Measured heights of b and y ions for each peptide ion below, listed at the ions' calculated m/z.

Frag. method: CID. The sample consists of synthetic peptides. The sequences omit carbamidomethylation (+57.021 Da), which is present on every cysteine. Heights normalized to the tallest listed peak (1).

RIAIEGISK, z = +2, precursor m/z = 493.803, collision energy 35
	147.11[0.05] y1
	227.66[0.01] b4^2
	234.14[0.44] y2
	267.15[0.01] y5^2
	270.19[0.01] b2
	292.18[0.02] b5^2
	320.69[0.02] b6^2
	341.23[0.03] b3
	347.23[0.03] y3
	359.21[0.01] y7^2
	377.23[0.01] b7^2
	404.25[0.37] y4
	415.75[0.01] y8^2
	420.75[0.10] b8^2
	454.31[0.13] b4
	533.29[0.06] y5
	583.36[0.50] b5
	640.38[0.37] b6
	646.38[0.02] y6
	717.41[0.05] y7
	753.46[1.00] b7
	830.50[0.08] y8
	840.49[0.44] b8

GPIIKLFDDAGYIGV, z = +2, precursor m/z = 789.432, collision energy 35
	268.17[0.04] b3
	288.19[0.12] y3
	381.25[0.12] b4
	385.25[0.01] b7^2
	451.26[0.03] y4
	500.28[0.01] b9^2
	508.28[0.10] y5
	509.34[0.19] b5
	564.31[0.01] b11^2
	579.31[0.07] y6
	599.31[0.01] y11^2
	622.43[0.30] b6
	645.84[0.76] b12^2
	694.34[0.14] y7
	702.38[1.00] b13^2
	730.89[0.35] b14^2
	760.92[0.07] y14^2
	769.50[0.40] b7
	809.37[0.13] y8
	884.52[0.27] b8
	956.44[0.16] y9
	999.55[0.18] b9
	1069.52[0.13] y10
	1070.59[0.53] b10
	1127.61[0.20] b11
	1197.61[0.13] y11
	1290.67[0.93] b12
	1310.70[0.08] y12
	1403.76[0.06] b13
	1423.78[0.01] y13
	1460.78[0.01] b14

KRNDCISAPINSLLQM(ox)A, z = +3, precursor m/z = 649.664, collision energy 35
	200.13[0.01] b3^2
	237.09[0.07] y2
	257.64[0.01] b4^2
	285.20[0.01] b2
	337.66[0.01] b5^2
	365.15[0.06] y3
	394.20[0.05] b6^2
	399.25[0.01] b3
	437.71[0.03] b7^2
	473.23[0.17] b8^2
	478.23[0.06] y4
	514.27[0.15] b4
	521.76[0.02] b9^2
	578.30[0.09] b10^2
	591.32[0.12] y5
	635.32[0.12] b11^2
	674.30[0.01] b5
	678.35[0.05] y6
	678.84[0.05] b12^2
	735.38[0.28] b13^2
	787.39[0.02] b6
	791.92[0.26] b14^2
	792.39[0.39] y7
	855.95[1.00] b15^2
	874.42[0.01] b7
	905.48[0.01] y8
	909.95[0.04] y16^2
	929.47[0.12] b16^2
	945.46[0.02] b8
	1002.53[0.08] y9
	1042.51[0.01] b9
	1073.57[0.02] y10
	1155.59[0.01] b10
	1160.60[0.02] y11
	1269.64[0.01] b11
	1273.68[0.01] y12
	1582.84[0.01] b14

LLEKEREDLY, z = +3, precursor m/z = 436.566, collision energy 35
	182.08[0.23] y1
	227.18[0.10] b2
	295.17[0.02] y2
	307.18[0.01] b5^2
	356.22[0.02] b3
	385.23[0.01] b6^2
	410.19[0.01] y3
	449.75[0.01] b7^2
	476.74[0.02] y7^2
	484.31[0.01] b4
	507.27[0.15] b8^2
	539.23[0.01] y4
	541.26[0.48] y8^2
	563.81[1.00] b9^2
	597.80[0.28] y9^2
	613.36[0.01] b5
	695.34[0.01] y5
	769.46[0.01] b6
	824.38[0.01] y6
	898.50[0.01] b7
	1013.53[0.01] b8

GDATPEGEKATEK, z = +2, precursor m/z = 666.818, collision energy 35
	244.09[0.03] b3
	276.16[0.01] y2
	345.14[0.14] b4
	377.20[0.03] y3
	442.19[0.01] b5
	443.20[0.02] b9^2
	446.22[0.01] y8^2
	448.24[0.06] y4
	494.75[1.00] y9^2
	529.24[0.01] b11^2
	545.27[0.23] y10^2
	571.24[0.17] b6
	576.34[0.13] y5
	580.79[0.77] y11^2
	628.26[0.12] b7
	638.31[0.12] y12^2
	705.38[0.05] y6
	757.30[0.05] b8
	762.40[0.16] y7
	885.39[0.02] b9
	891.44[0.05] y8
	956.43[0.03] b10
	988.49[1.00] y9
	1057.48[0.01] b11
	1089.54[0.03] y10
	1160.58[0.01] y11
	1186.52[0.11] b12

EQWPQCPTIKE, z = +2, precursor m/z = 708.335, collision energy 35
	258.11[0.06] b2
	276.16[0.21] y2
	294.17[0.01] y5^2
	374.19[0.01] y6^2
	389.24[0.02] y3
	438.22[0.01] y7^2
	444.19[0.09] b3
	486.74[0.50] y8^2
	490.29[0.01] y4
	541.24[0.01] b4
	579.78[0.47] y9^2
	587.34[0.27] y5
	643.81[0.01] y10^2
	669.30[0.02] b5
	747.37[0.19] y6
	829.33[0.06] b6
	875.43[0.04] y7
	926.38[0.01] b7
	972.48[1.00] y8
	1027.43[0.01] b8
	1140.51[0.18] b9
	1158.56[0.17] y9
	1268.61[0.01] b10
	1286.62[0.01] y10

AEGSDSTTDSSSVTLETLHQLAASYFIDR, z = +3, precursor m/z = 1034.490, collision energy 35
	345.14[0.04] b4
	357.18[0.02] y5^2
	400.70[0.02] y6^2
	403.23[0.07] y3
	460.17[0.27] b5
	528.28[0.19] y9^2
	547.20[0.31] b6
	550.30[0.15] y4
	592.31[0.05] y10^2
	648.25[0.10] b7
	713.36[0.36] y5
	717.38[0.07] y12^2
	749.29[0.18] b8
	767.90[0.26] y13^2
	800.39[0.30] y6
	864.32[0.47] b9
	871.43[0.47] y7
	888.97[0.41] y15^2
	939.49[0.90] y16^2
	942.47[0.76] y8
	959.93[0.25] b19^2
	1023.96[0.09] b20^2
	1055.55[0.43] y9
	1080.50[0.09] b21^2
	1116.02[0.15] b22^2
	1125.42[0.09] b12
	1151.54[0.07] b23^2
	1183.61[0.46] y10
	1195.05[0.21] b24^2
	1224.49[0.18] b13
	1276.59[0.23] b25^2
	1320.67[0.39] y11
	1325.53[0.17] b14
	1350.12[0.14] b26^2
	1406.66[0.13] b27^2
	1422.68[0.05] y26^2
	1433.75[0.06] y12
	1438.62[0.09] b15
	1451.19[1.00] y27^2
	1515.71[0.03] y28^2
	1567.66[0.13] b16
	1663.84[0.02] y14
	1668.71[0.07] b17
	1781.79[0.15] b18

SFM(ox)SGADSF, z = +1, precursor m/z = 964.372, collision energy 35
	368.15[0.02] y3
	382.14[0.05] b3
	469.18[0.05] b4
	496.20[0.03] y5
	526.20[0.04] b5
	583.24[0.24] y6
	597.23[0.26] b6
	712.26[0.67] b7
	730.27[0.35] y7
	799.29[1.00] b8
	877.34[0.02] y8